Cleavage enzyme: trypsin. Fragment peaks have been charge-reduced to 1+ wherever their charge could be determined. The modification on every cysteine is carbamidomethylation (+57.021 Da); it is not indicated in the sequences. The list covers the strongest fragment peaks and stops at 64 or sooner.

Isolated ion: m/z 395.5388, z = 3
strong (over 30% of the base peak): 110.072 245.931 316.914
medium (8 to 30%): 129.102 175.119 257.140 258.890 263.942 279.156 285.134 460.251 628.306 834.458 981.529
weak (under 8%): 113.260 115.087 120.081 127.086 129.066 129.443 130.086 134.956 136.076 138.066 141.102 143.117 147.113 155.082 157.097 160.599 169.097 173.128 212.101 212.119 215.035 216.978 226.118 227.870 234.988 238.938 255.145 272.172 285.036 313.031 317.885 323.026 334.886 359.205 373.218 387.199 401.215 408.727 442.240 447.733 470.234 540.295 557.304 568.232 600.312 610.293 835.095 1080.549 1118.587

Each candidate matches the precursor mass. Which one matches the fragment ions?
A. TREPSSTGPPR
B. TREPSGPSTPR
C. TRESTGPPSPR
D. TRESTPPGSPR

Selected: B, TREPSGPSTPR. Matching the b and y ions to the spectrum gives 3 for A, 8 for B, 4 for C and 5 for D.

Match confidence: 0.99
Identified fragments: y1 175.12 | y2-NH3 255.15 | y2 272.17 | y5^2+ 279.16 | a3 359.21 | y3 373.22 | b3 387.20 | y4-H2O 442.24 | y4 460.25 | y5 557.30 | a6 600.31 | b6-H2O 610.29 | b6 628.31